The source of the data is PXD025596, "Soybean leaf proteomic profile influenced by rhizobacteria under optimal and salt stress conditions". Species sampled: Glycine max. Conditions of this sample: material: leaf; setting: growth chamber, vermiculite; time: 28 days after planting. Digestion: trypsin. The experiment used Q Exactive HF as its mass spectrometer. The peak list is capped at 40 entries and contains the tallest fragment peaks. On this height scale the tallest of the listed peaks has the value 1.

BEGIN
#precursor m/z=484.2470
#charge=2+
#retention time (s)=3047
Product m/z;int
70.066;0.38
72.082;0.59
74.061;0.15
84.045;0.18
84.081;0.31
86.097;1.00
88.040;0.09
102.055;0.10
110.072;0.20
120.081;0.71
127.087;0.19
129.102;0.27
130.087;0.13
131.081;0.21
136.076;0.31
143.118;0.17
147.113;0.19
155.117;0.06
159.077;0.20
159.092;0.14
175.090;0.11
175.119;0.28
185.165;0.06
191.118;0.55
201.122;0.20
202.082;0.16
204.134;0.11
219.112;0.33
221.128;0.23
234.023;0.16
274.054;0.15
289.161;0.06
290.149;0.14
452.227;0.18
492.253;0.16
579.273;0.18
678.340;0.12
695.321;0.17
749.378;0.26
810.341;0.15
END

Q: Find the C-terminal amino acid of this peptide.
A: Arginine (R).

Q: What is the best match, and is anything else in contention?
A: AFAVTSESR - near certain, 98%

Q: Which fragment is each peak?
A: 175.119 -> y1, 579.273 -> y5, 678.340 -> y6, 749.378 -> y7, 219.112 -> b2, 290.149 -> b3, 191.118 -> a2, 72.082 -> Imm-V, 74.061 -> Imm-T, 84.045 -> Imm-E-H2O, 102.055 -> Imm-E, 120.081 -> Imm-F

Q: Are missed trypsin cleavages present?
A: No, none.

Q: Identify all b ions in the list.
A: b2 and b3.

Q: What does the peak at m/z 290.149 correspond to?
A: The peak at m/z 290.149 belongs to b3, i.e. the first 3 residues (AFA), charge 1+.